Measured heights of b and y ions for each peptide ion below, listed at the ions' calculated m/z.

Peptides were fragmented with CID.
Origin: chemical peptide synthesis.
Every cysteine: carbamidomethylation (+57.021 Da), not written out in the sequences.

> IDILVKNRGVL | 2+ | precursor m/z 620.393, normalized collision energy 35
[229.12,3] [b2]
[342.20,21] [b3]
[343.72,4] [y6^2]
[393.25,4] [y7^2]
[444.29,3] [y4]
[449.80,12] [y8^2]
[455.29,8] [b4]
[476.80,7] [b8^2]
[505.31,6] [b9^2]
[506.34,100] [y9^2]
[554.35,35] [b5]
[554.85,26] [b10^2]
[558.34,21] [y5]
[563.85,32] [y10^2]
[682.45,2] [b6]
[686.43,33] [y6]
[785.50,30] [y7]
[796.49,2] [b7]
[898.58,11] [y8]
[952.59,1] [b8]
[1011.67,2] [y9]
[1108.68,1] [b10]
[1126.69,1] [y10]

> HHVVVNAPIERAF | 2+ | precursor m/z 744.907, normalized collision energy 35
[237.12,2] [y2]
[275.13,20] [b2]
[343.69,1] [b6^2]
[366.71,2] [y6^2]
[374.19,7] [b3]
[393.22,4] [y3]
[402.22,2] [y7^2]
[427.74,4] [b8^2]
[459.25,2] [y8^2]
[473.26,9] [b4]
[484.28,2] [b9^2]
[522.27,3] [y4]
[548.80,2] [b10^2]
[558.31,3] [y10^2]
[572.33,12] [b5]
[607.85,2] [y11^2]
[626.85,100] [b11^2]
[635.35,3] [y5]
[662.37,9] [b12^2]
[676.38,59] [y12^2]
[686.37,24] [b6]
[732.40,18] [y6]
[757.41,7] [b7]
[803.44,8] [y7]
[917.48,21] [y8]
[967.55,2] [b9]
[1016.55,23] [y9]
[1096.59,4] [b10]
[1115.62,45] [y10]
[1214.69,57] [y11]
[1351.75,3] [y12]

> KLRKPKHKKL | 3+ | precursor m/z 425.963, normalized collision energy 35
[132.10,8] [y1]
[260.20,28] [y2]
[376.27,100] [b6^2]
[388.29,33] [y3]
[444.80,6] [b7^2]
[508.85,64] [b8^2]
[517.85,6] [y8^2]
[525.35,8] [y4]
[526.38,6] [b4]
[572.89,69] [b9^2]
[574.39,25] [y9^2]
[751.53,8] [b6]